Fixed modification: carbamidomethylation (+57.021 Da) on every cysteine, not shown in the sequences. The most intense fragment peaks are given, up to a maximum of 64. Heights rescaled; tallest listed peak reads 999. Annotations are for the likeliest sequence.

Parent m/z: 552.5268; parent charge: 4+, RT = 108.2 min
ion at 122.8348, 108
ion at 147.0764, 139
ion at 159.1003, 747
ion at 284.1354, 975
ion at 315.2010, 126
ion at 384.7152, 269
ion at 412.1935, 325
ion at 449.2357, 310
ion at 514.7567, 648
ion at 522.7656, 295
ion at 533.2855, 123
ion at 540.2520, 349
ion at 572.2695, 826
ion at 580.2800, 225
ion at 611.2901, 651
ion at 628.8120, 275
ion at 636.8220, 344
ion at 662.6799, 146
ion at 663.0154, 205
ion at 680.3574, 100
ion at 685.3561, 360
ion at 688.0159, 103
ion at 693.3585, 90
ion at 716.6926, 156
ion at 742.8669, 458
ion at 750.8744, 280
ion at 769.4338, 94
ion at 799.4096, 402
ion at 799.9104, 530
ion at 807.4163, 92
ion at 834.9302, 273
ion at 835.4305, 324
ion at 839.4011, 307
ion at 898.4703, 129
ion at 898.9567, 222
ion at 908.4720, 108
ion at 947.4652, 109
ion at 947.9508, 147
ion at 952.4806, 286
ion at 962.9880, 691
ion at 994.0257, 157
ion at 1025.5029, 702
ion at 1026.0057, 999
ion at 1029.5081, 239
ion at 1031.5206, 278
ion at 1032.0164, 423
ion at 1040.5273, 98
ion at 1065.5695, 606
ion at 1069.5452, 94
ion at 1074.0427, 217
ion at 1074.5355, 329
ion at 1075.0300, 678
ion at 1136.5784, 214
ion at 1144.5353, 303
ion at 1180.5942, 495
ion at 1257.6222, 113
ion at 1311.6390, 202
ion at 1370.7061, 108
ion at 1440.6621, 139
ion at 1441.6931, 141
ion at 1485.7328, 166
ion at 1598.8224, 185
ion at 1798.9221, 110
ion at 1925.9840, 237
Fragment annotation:
159.1003 → z1
315.2010 → z2
384.7152 → z6++
449.2357 → z7++
514.7567 → z8++
572.2695 → z9++
628.8120 → z10++
685.3561 → z11++
742.8669 → z12++
799.4096 → z13++
834.9302 → z14++
898.9567 → z15++
962.9880 → z16++
1031.5206 → z17++
688.0159 → z17+++
147.0764 → c1
284.1354 → c2
412.1935 → c3
540.2520 → c4
611.2901 → c5
839.4011 → c7
952.4806 → c8
1065.5695 → c9
533.2855 → c9++
1180.5942 → c10
1311.6390 → c11
1025.5029 → c17++
769.4338 → z6+H
898.4703 → z7+H
1029.5081 → z8+H
1144.5353 → z9+H
1257.6222 → z10+H
1370.7061 → z11+H
1485.7328 → z12+H
1598.8224 → z13+H
1925.9840 → z16+H
799.9104 → z13++ isotope
835.4305 → z14++ isotope
1026.0057 → c17++ isotope
1032.0164 → z17++ isotope
Proposed peptide: EHQQALDILDMEEPINRR
Estimated confidence: 99%
Molecular formula: C92H151N29O32S
Calculated mass: 2206.0801 Da
Share of listed intensity explained: 77%
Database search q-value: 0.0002
Protein: Cell division cycle protein 16 homolog (Cdc16, Q8R349)
Taxon: Mus musculus

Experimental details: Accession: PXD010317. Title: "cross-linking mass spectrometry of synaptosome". Sample source (organism): Mus musculus. The digest was prepared with trypsin. MS2 spectra: ETD, acquired on LTQ Orbitrap Elite.